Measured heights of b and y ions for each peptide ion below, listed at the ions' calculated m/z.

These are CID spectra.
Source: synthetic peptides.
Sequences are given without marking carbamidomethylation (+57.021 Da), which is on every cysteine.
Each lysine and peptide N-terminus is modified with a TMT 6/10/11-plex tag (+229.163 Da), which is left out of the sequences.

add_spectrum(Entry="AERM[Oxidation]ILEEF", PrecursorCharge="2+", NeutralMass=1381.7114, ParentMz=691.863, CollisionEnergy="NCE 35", peak_list=[(295.129, 3, "y2"), (301.207, 6, "b1"), (367.197, 7, "b4++"), (424.171, 10, "y3"), (430.250, 27, "b2"), (480.281, 19, "b6++"), (537.255, 6, "y4"), (544.802, 76, "b7++"), (586.351, 64, "b3"), (609.323, 100, "b8++"), (650.340, 1, "y5"), (733.386, 2, "b4"), (797.375, 1, "y6"), (846.471, 6, "b5"), (953.476, 12, "y7"), (959.555, 14, "b6"), (1082.519, 3, "y8"), (1088.597, 9, "b7"), (1217.640, 2, "b8")])

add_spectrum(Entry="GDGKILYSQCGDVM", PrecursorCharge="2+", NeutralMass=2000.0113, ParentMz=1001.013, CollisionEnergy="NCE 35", peak_list=[(402.219, 9, "b2"), (603.368, 4, "b7++"), (646.884, 3, "b8++"), (710.914, 5, "b9++"), (790.929, 4, "b10++"), (796.296, 1, "y7"), (816.498, 3, "b4"), (819.440, 4, "b11++"), (876.953, 100, "b12++"), (926.487, 27, "b13++"), (929.582, 5, "b5"), (959.360, 1, "y8"), (1042.666, 6, "b6"), (1205.729, 6, "b7"), (1292.761, 2, "b8"), (1420.820, 1, "b9"), (1599.807, 8, "y12")])

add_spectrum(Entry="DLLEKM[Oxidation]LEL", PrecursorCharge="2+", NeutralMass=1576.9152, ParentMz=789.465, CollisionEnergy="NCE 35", peak_list=[(345.197, 23, "b1"), (458.281, 14, "b2"), (529.337, 29, "b5++"), (571.365, 27, "b3"), (602.854, 26, "b6++"), (659.396, 31, "b7++"), (700.408, 49, "b4"), (723.918, 100, "b8++"), (878.522, 13, "y5"), (1007.564, 9, "y6"), (1057.666, 8, "b5"), (1120.649, 6, "y7"), (1233.733, 10, "y8")])

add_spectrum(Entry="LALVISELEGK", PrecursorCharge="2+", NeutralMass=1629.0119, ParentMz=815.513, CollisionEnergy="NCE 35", peak_list=[(343.254, 25, "b1"), (376.276, 5, "y1"), (414.291, 44, "b2"), (433.297, 46, "y2"), (527.375, 72, "b3"), (562.340, 31, "y3"), (626.444, 100, "b4"), (675.424, 41, "y4"), (739.528, 72, "b5"), (804.466, 17, "y5"), (826.560, 13, "b6"), (891.498, 81, "y6"), (955.603, 25, "b7"), (1004.583, 96, "y7"), (1068.687, 25, "b8"), (1103.651, 55, "y8"), (1197.729, 40, "b9"), (1216.735, 33, "y9"), (1254.751, 6, "b10"), (1287.772, 35, "y10")])

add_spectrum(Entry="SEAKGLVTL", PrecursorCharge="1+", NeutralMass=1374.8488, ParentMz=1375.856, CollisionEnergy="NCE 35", peak_list=[(446.245, 2, "b2"), (517.282, 2, "b3"), (859.581, 9, "y6"), (874.540, 35, "b4"), (930.619, 16, "y7"), (931.561, 30, "b5"), (1044.645, 77, "b6"), (1059.661, 7, "y8"), (1143.714, 100, "b7"), (1244.761, 38, "b8")])

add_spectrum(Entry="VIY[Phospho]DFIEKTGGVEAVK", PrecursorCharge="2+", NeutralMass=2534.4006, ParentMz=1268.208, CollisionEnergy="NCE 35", peak_list=[(376.276, 27, "y1"), (442.323, 15, "b2"), (475.344, 14, "y2"), (546.381, 38, "y3"), (673.924, 2, "y9++"), (675.424, 25, "y4"), (685.352, 11, "b3"), (738.445, 5, "y10++"), (773.920, 4, "b8++"), (774.492, 11, "y5"), (800.379, 100, "b4"), (824.444, 2, "b9++"), (831.514, 28, "y6"), (852.954, 1, "b10++"), (868.522, 39, "y12++"), (881.465, 3, "b11++"), (888.535, 55, "y7"), (926.035, 2, "y13++"), (930.999, 9, "b12++"), (947.448, 26, "b5"), (989.583, 58, "y8"), (995.521, 24, "b13++"), (1031.039, 19, "b14++"), (1047.550, 4, "y14++"), (1060.532, 37, "b6"), (1080.573, 81, "b15++"), (1104.092, 42, "y15++"), (1189.574, 93, "b7"), (1346.841, 70, "y9"), (1475.883, 47, "y10"), (1546.832, 26, "b8"), (1588.967, 17, "y11"), (1647.880, 4, "b9"), (1704.901, 6, "b10"), (1736.036, 84, "y12"), (1761.923, 7, "b11"), (1851.063, 10, "y13"), (1860.991, 24, "b12"), (1990.034, 24, "b13")])

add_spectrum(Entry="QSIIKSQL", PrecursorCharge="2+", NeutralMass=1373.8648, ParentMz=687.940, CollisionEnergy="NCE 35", peak_list=[(358.229, 44, "b1"), (445.261, 32, "b2"), (514.847, 89, "b5++"), (558.345, 100, "b3"), (622.392, 90, "b7++"), (671.429, 37, "b4"), (704.450, 45, "y4"), (817.534, 58, "y5"), (930.619, 23, "y6"), (1017.651, 73, "y7"), (1028.687, 4, "b5"), (1115.719, 3, "b6")])

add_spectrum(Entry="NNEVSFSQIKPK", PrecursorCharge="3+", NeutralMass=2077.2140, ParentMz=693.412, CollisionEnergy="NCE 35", peak_list=[(344.213, 7, "b1"), (376.276, 15, "y1"), (415.797, 8, "y3++"), (458.256, 7, "b2"), (472.339, 14, "y4++"), (473.328, 100, "y2"), (536.368, 8, "y5++"), (579.884, 8, "y6++"), (587.299, 34, "b3"), (653.418, 5, "y7++"), (696.934, 8, "y8++"), (746.469, 11, "y9++"), (773.399, 13, "b5"), (803.454, 73, "b10++"), (810.990, 5, "y10++"), (830.586, 17, "y3"), (851.980, 3, "b11++"), (868.011, 10, "y11++"), (920.468, 11, "b6"), (943.670, 10, "y4"), (1007.500, 12, "b7"), (1071.729, 2, "y5"), (1135.558, 11, "b8"), (1158.761, 5, "y6"), (1248.642, 11, "b9"), (1305.829, 1, "y7"), (1392.861, 3, "y8"), (1605.900, 1, "b10")])

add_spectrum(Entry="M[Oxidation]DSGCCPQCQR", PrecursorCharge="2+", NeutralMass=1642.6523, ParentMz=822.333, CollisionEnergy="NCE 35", peak_list=[(303.178, 1, "y2"), (377.206, 4, "b1"), (463.208, 4, "y3"), (492.233, 24, "b2"), (579.265, 4, "b3"), (591.267, 1, "y4"), (636.286, 3, "b4"), (688.320, 24, "y5"), (796.317, 6, "b5"), (848.350, 10, "y6"), (956.347, 19, "b6"), (1008.381, 3, "y7"), (1065.402, 11, "y8"), (1152.434, 100, "y9"), (1181.459, 6, "b8"), (1267.461, 14, "y10"), (1341.489, 2, "b9"), (1469.548, 4, "b10")])

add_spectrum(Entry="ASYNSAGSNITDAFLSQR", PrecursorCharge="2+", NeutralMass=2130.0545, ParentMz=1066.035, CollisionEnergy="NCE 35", peak_list=[(301.207, 1, "b1"), (388.239, 6, "b2"), (390.210, 3, "y3"), (503.294, 4, "y4"), (551.303, 7, "b3"), (650.362, 6, "y5"), (665.346, 17, "b4"), (721.399, 100, "y6"), (752.378, 16, "b5"), (823.415, 16, "b6"), (836.426, 9, "y7"), (880.436, 9, "b7"), (937.474, 14, "y8"), (967.468, 7, "b8"), (1050.558, 6, "y9"), (1081.511, 13, "b9"), (1164.601, 8, "y10"), (1194.595, 12, "b10"), (1251.633, 8, "y11"), (1295.643, 6, "b11"), (1308.654, 25, "y12"), (1379.691, 12, "y13"), (1410.670, 66, "b12"), (1466.723, 13, "y14"), (1481.707, 6, "b13"), (1580.766, 9, "y15"), (1628.775, 7, "b14"), (1741.859, 5, "b15"), (1743.830, 5, "y16"), (1828.891, 1, "b16"), (1830.862, 8, "y17"), (1956.950, 3, "b17")])

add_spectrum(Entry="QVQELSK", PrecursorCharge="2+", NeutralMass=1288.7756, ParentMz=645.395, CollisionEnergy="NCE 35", peak_list=[(358.229, 96, "b1"), (376.276, 40, "y1"), (417.250, 2, "y5++"), (457.297, 55, "b2"), (463.308, 61, "y2"), (576.392, 79, "y3"), (585.356, 54, "b3"), (705.434, 41, "y4"), (714.398, 71, "b4"), (827.482, 43, "b5"), (833.493, 75, "y5"), (914.514, 20, "b6"), (932.561, 100, "y6")])

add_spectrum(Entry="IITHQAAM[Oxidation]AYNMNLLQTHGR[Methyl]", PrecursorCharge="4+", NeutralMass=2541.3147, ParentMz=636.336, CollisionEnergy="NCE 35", peak_list=[(189.135, 4, "y1"), (204.779, 1, "y5+++"), (242.635, 3, "y4++"), (246.156, 10, "y2"), (306.664, 2, "y5++"), (343.254, 7, "b1"), (347.726, 13, "b4++"), (361.862, 3, "y9+++"), (363.206, 12, "y6++"), (383.215, 13, "y3"), (399.877, 6, "y10+++"), (411.755, 86, "b5++"), (419.748, 7, "y7++"), (447.274, 55, "b6++"), (454.231, 4, "y11+++"), (456.338, 8, "b2"), (476.770, 12, "y8++"), (477.910, 8, "y12+++"), (482.793, 37, "b7++"), (484.263, 41, "y4"), (526.922, 7, "y13+++"), (542.290, 18, "y9++"), (550.601, 13, "y14+++"), (556.310, 45, "b8++"), (557.386, 33, "b3"), (574.280, 6, "y15+++"), (591.829, 59, "b9++"), (599.311, 25, "y10++"), (612.321, 96, "y5"), (616.966, 66, "y16+++"), (662.653, 6, "y17+++"), (673.360, 27, "b10++"), (680.843, 13, "y11++"), (694.445, 34, "b4"), (696.335, 6, "y18+++"), (716.362, 33, "y12++"), (725.405, 56, "y6"), (730.382, 73, "b11++"), (734.030, 5, "y19+++"), (766.396, 9, "b18+++"), (785.403, 11, "b19+++"), (789.879, 28, "y13++"), (795.902, 35, "b12++"), (822.503, 8, "b5"), (825.398, 36, "y14++"), (838.489, 31, "y7"), (852.924, 100, "b13++"), (860.917, 63, "y15++"), (893.541, 9, "b6"), (909.466, 57, "b14++"), (924.946, 8, "y16++"), (952.532, 12, "y8"), (964.578, 3, "b7"), (966.008, 9, "b15++"), (993.475, 1, "y17++"), (1030.037, 1, "b16++"), (1043.999, 3, "y18++"), (1080.561, 2, "b17++"), (1083.573, 4, "y9"), (1100.541, 1, "y19++"), (1111.613, 2, "b8"), (1197.616, 2, "y10")])

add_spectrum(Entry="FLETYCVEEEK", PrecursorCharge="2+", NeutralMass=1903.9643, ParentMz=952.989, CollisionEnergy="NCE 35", peak_list=[(376.276, 53, "y1"), (377.239, 50, "b1"), (490.323, 43, "b2"), (505.318, 41, "y2"), (619.365, 99, "b3"), (634.361, 53, "y3"), (720.413, 53, "b4"), (763.404, 54, "y4"), (764.874, 10, "y10++"), (862.472, 35, "y5"), (883.476, 46, "b5"), (1022.503, 68, "y6"), (1043.507, 38, "b6"), (1142.575, 31, "b7"), (1185.566, 65, "y7"), (1271.618, 46, "b8"), (1286.614, 100, "y8"), (1400.661, 43, "b9"), (1415.656, 57, "y9"), (1528.740, 56, "y10"), (1529.703, 70, "b10")])